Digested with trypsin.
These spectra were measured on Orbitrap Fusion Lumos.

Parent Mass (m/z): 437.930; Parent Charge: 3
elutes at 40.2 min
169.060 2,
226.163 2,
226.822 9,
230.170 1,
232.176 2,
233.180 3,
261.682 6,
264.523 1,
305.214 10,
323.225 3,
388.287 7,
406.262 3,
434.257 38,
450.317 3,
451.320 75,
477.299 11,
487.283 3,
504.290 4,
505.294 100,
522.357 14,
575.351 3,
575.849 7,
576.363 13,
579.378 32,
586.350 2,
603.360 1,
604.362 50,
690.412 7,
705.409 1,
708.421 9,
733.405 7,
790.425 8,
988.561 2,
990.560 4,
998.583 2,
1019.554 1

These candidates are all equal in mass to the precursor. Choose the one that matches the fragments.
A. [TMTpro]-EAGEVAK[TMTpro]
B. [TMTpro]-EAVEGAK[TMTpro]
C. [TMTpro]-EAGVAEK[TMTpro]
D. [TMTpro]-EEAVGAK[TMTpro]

Select B ([TMTpro]-EAVEGAK[TMTpro]).

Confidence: high
Explained peaks:
226.163 → y1 2+
261.682 → y2 2+
305.214 → whole tag
406.262 → a1
434.257 → b1
451.320 → y1
477.299 → a2
487.283 → b2-H2O
505.294 → b2
522.357 → y2
576.363 → a3
579.378 → y3
586.350 → b3-H2O
604.362 → b3
690.412 → y4-H2O
705.409 → a4
708.421 → y4
733.405 → b4
790.425 → b5